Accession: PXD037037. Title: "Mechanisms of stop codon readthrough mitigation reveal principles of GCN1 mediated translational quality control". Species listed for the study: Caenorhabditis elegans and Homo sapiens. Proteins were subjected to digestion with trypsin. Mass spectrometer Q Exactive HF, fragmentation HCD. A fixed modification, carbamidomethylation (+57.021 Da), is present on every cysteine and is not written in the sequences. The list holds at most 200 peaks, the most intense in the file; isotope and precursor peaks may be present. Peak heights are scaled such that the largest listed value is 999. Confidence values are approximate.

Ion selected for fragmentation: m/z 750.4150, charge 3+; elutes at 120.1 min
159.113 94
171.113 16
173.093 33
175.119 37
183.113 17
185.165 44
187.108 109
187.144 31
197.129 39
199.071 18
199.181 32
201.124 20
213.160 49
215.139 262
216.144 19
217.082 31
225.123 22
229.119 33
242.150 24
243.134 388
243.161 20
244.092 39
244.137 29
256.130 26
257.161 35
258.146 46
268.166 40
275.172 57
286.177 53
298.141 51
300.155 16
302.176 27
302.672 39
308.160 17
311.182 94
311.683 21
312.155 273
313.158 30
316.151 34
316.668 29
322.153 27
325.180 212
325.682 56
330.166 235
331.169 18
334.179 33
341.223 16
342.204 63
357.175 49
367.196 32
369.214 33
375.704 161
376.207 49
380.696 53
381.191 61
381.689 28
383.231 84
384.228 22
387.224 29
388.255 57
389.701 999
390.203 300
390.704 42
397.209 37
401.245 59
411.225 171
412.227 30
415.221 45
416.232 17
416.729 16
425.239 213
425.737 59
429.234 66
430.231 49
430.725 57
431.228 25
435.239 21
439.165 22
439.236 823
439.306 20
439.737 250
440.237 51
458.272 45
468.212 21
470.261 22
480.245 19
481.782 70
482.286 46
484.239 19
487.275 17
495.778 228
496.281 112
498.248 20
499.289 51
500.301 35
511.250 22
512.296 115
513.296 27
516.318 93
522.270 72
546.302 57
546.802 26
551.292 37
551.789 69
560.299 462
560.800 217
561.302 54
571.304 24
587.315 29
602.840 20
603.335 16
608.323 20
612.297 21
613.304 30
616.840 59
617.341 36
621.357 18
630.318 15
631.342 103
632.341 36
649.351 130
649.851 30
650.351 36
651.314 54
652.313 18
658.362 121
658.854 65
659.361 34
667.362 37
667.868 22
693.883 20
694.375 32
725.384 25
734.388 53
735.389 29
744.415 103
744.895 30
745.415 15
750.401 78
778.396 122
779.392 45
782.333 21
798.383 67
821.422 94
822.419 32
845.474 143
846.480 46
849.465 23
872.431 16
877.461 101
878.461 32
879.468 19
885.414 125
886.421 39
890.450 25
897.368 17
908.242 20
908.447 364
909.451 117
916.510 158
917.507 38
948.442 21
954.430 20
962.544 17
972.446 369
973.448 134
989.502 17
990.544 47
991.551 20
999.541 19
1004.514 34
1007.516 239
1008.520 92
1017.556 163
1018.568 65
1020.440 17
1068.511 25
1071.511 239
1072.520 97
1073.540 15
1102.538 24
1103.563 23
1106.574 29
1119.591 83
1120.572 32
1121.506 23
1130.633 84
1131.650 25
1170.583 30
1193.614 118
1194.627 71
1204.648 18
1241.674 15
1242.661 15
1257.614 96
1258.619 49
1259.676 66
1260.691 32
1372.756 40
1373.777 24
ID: QRVQHEVIELTATIDQLQK
Probability correct: 99%
Formula: C97H165N29O32
Theoretical neutral mass: 2248.2175 Da
Mass error: +2.5 ppm
Bonds covered: 13 of 18
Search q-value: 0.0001
Source protein: Paramyosin (unc-15, P10567)
Position in protein: 149-167
Neutral mass: 2248.223 Da
What each peak is: 389.701 is b6(2+), 439.236 is b7(2+), 560.299 is b9(2+), 390.203 is b6(2+) isotope, 215.139 is internal-LT, 439.737 is b7(2+) isotope, 495.778 is b8(2+), 560.800 is b9(2+) isotope, 325.180 is b5(2+), 1017.556 is y9, 916.510 is y8, 845.474 is y7, 649.351 is b5, 778.396 is b6, 658.362 is b11-H2O(2+), 512.296 is b4, 496.281 is b8(2+) isotope, 631.342 is y5, 877.461 is b7, 516.318 is y4, 1130.633 is y10, 1119.591 is b9, 750.401 is a6, 551.789 is b9-NH3(2+), 1259.676 is y11, 658.854 is b11-NH3(2+), 1018.568 is y9 isotope, 342.204 is internal-EVI, 381.191 is b6-NH3(2+), 616.840 is b10(2+), 388.255 is y3, 430.725 is b7-NH3(2+), 275.172 is y2, 325.682 is b5(2+) isotope, 561.302 is b9(2+) 2nd isotope, 380.696 is b6-H2O(2+), 286.177 is internal-LTA, 440.237 is b7(2+) 2nd isotope, 499.289 is y4-NH3, 357.175 is internal-IDQ, 430.231 is b7-H2O(2+), 213.160 is internal-VI, 990.544 is b8, 258.146 is y2-NH3, 846.480 is y7 isotope, 415.221 is internal-ELTA, 185.165 is internal-VI-CO, 390.704 is b6(2+) 2nd isotope, 1372.756 is y12, 268.166 is internal-LTA-H2O, 197.129 is internal-LT-H2O, 244.092 is internal-DQ, 917.507 is y8 isotope, 667.362 is b11(2+), 551.292 is b9-H2O(2+), 650.351 is b5 isotope, 617.341 is b10(2+) isotope, 632.341 is y5 isotope, 257.161 is y2-H2O, 659.361 is b11-NH3(2+) isotope, 173.093 is internal-TA, 229.119 is internal-EV, 1260.691 is y11 isotope, 878.461 is b7 isotope, 694.375 is b12-NH3(2+), 187.144 is internal-LT-CO, 744.895 is b13-NH3(2+), 387.224 is internal-LTAT, 316.668 is b5-NH3(2+), 381.689 is b6-NH3(2+) isotope, 513.296 is b4 isotope, 431.228 is b7-NH3(2+) isotope, 242.150 is internal-QL, 849.465 is a7, 470.261 is internal-IDQL, 667.868 is b11(2+) isotope, 991.551 is b8 isotope, 608.323 is b10-NH3(2+), 693.883 is b12-H2O(2+), 201.124 is internal-EV-CO, 879.468 is b7 2nd isotope, 216.144 is internal-LT isotope, 999.541 is y9-H2O, 621.357 is a5, 1242.661 is y11-NH3, 1241.674 is y11-H2O
Probably co-isolated: LESVVSSFESIM(+15.99)R [z=2] - 175.119 is y1, 243.134 is b2, 322.153 is y2, 330.166 is b3, 429.234 is b4, 435.239 is y3, 522.270 is y4, 651.314 is y5, 798.383 is y6, 885.414 is y7, 972.446 is y8, 1071.511 is y9, 1170.583 is y10, 1257.614 is y11